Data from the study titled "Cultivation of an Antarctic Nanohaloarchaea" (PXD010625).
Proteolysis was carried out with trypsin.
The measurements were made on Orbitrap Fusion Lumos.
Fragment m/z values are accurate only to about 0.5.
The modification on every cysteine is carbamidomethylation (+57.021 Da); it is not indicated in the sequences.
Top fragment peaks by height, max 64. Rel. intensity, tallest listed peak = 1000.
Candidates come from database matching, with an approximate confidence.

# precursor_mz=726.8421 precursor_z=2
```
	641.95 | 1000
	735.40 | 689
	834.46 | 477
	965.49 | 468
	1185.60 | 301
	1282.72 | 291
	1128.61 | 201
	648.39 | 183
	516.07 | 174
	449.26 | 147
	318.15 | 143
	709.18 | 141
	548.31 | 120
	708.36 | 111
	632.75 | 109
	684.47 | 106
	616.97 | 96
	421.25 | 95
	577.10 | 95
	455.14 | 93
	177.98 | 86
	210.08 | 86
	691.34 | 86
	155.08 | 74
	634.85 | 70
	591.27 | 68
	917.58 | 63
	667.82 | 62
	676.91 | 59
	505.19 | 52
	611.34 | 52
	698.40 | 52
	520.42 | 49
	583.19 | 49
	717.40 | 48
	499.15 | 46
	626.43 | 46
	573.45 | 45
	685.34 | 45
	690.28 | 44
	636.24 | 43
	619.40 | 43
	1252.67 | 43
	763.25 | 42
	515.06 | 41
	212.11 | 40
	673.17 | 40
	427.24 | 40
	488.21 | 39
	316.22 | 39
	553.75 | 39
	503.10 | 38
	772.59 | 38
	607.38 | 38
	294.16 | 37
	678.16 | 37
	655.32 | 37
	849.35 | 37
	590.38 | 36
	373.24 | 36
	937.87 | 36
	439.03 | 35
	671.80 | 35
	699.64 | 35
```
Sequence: GIPGYMVSGETEGR
Assignment confidence: firm
Mods: none
Elemental formula: C61H97N17O22S
Error: -1.3 ppm
Bond coverage: 8 of 13
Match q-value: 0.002
Precursor neutral mass: 1451.670 Da
Residues the ladder does not order: G9-R14
Matched peaks:
```
	641.95 | 1000 "y12^2"
	735.40 | 689 "y7"
	834.46 | 477 "y8"
	965.49 | 468 "y9"
	1185.60 | 301 "y11"
	1282.72 | 291 "y12"
	1128.61 | 201 "y10"
	648.39 | 183 "y6"
	516.07 | 174 "?"
	449.26 | 147 "?"
	318.15 | 143 "?"
	709.18 | 141 "?"
	548.31 | 120 "?"
	708.36 | 111 "?"
	632.75 | 109 "?"
	684.47 | 106 "?"
	616.97 | 96 "?"
	421.25 | 95 "?"
	577.10 | 95 "?"
	455.14 | 93 "?"
	177.98 | 86 "?"
	210.08 | 86 "?"
	691.34 | 86 "?"
	155.08 | 74 "?"
	634.85 | 70 "?"
	591.27 | 68 "?"
	917.58 | 63 "?"
	667.82 | 62 "?"
	676.91 | 59 "?"
	505.19 | 52 "?"
	611.34 | 52 "?"
	698.40 | 52 "y13^2"
	520.42 | 49 "?"
	583.19 | 49 "?"
	717.40 | 48 "y7-H2O"
	499.15 | 46 "?"
	626.43 | 46 "?"
	573.45 | 45 "?"
	685.34 | 45 "?"
	690.28 | 44 "?"
	636.24 | 43 "?"
	619.40 | 43 "b6"
	1252.67 | 43 "?"
	763.25 | 42 "?"
	515.06 | 41 "?"
	212.11 | 40 "?"
	673.17 | 40 "?"
	427.24 | 40 "?"
	488.21 | 39 "b5"
	316.22 | 39 "?"
	553.75 | 39 "?"
	503.10 | 38 "?"
	772.59 | 38 "?"
	607.38 | 38 "?"
	294.16 | 37 "?"
	678.16 | 37 "?"
	655.32 | 37 "?"
	849.35 | 37 "?"
	590.38 | 36 "?"
	373.24 | 36 "?"
	937.87 | 36 "?"
	439.03 | 35 "?"
	671.80 | 35 "?"
	699.64 | 35 "?"
```